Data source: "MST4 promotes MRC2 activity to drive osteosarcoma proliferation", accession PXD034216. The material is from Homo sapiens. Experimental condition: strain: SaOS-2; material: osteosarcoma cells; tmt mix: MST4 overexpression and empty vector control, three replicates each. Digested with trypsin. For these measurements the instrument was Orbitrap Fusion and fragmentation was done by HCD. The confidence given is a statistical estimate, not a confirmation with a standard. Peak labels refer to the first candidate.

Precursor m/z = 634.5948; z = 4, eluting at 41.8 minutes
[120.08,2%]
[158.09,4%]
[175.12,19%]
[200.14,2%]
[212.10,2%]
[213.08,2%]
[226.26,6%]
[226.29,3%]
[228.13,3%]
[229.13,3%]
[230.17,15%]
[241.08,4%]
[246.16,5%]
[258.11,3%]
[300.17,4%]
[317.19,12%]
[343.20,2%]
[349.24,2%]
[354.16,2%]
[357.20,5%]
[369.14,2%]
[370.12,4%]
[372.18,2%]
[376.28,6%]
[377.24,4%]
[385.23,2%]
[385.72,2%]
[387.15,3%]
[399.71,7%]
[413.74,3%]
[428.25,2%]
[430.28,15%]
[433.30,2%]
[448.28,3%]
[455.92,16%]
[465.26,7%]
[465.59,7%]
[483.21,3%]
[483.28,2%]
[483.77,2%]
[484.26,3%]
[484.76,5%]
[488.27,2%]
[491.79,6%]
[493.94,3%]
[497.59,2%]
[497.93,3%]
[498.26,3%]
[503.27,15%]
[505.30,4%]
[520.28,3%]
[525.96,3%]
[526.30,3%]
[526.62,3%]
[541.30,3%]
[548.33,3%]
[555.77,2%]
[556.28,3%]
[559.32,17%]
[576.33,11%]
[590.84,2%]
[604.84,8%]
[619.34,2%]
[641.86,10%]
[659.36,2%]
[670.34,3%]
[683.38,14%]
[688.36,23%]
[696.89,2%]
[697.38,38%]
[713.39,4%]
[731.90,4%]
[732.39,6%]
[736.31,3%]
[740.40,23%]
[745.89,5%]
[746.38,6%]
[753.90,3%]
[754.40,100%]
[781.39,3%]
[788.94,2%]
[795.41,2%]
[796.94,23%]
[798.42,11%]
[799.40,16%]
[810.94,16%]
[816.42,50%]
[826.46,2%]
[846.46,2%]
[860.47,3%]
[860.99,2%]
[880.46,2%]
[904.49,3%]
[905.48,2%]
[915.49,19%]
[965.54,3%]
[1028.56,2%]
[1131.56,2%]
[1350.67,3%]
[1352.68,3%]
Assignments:
- 175.12: y1
- 246.16: y2
- 317.19: y3
- 430.28: y4
- 559.32: y5
- 688.36: y6
- 816.42: y7
- 915.49: y8
- 1028.56: y9
- 377.24: b1
- 448.28: b2
- 505.30: b3
- 576.33: b4
- 713.39: b5
- 357.20: b5^2+
- 413.74: b6^2+
- 491.79: b7^2+
- 604.84: b9^2+
- 697.38: b11^2+
- 465.26: b11^3+
- 754.40: b12^2+
- 503.27: b12^3+
- 810.94: b13^2+
- 860.47: b14^2+
- 740.40: b18^3+
- 158.09: y1-17
- 229.13: y2-17
- 300.17: y3-17
- 541.30: y5-18
- 670.34: y6-18
- 798.42: y7-18
- 799.40: y7-17
- 399.71: y7-18^2+
- 965.54: b7-17
- 483.28: b7-17^2+
- 745.89: b12-17^2+
- 349.24: a1
- 548.33: a4
- 200.14: internal-NL-28
- 228.13: internal-NL
- 258.11: internal-QE
- 354.16: internal-EEL-18
- 369.14: internal-QEE-18
- 372.18: internal-EEL
- 387.15: internal-QEE
- 120.08: Imm-F
- 230.17: cleaved tag
- 465.59: b11^3+ isotope
Match: (tmt)-FAGAHLRPEGQNLVQEELAAR (prob. 99%)
Formula: C108[13C]4H180N33[15N]O33
Precursor mass error: -2.2 ppm
Matched intensity: 72%
Taxon: Homo sapiens